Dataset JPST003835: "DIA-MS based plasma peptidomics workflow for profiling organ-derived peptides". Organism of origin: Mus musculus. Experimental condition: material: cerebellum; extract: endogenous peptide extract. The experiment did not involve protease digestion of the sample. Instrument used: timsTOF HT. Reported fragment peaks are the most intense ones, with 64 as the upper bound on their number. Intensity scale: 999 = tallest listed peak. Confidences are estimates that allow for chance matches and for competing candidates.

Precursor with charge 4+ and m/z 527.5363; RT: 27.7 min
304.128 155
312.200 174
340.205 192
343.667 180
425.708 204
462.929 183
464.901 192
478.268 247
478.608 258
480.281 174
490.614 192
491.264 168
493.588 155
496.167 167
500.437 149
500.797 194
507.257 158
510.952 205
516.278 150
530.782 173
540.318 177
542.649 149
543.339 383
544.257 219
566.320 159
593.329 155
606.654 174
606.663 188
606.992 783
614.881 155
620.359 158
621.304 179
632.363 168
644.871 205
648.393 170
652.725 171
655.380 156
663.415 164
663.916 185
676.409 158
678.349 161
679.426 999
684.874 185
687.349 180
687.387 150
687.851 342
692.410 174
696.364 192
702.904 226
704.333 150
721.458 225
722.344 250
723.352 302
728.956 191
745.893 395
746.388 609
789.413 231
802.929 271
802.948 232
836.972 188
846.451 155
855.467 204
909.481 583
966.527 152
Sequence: SSFKGNTQIYKHVIVDLSA [90%]
Modified residues: none
Chemical formula: C95H151N25O29
Monoisotopic mass: 2106.1110 Da
Mass error: +2.4 ppm
Intensity explained: 27%
Bond coverage: 7 of 18
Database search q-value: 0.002
From protein: Leucine-rich glioma-inactivated protein 1 (Lgi1, Q9JIA1)
Species: Mus musculus
Observed mass: 2106.116 Da
Ions assigned:
507.26	b5
621.30	b6
722.34	b7
425.71	b8^2+
696.36	b12^2+
745.89	b13^2+
909.48	b16^2+
606.65	b16^3+
620.36	y11-H2O^2+
684.87	y12-NH3^2+
304.13	b3-H2O
704.33	b7-H2O
687.35	b12-H2O^2+
687.85	b12-NH3^2+
746.39	b13^2+ 13C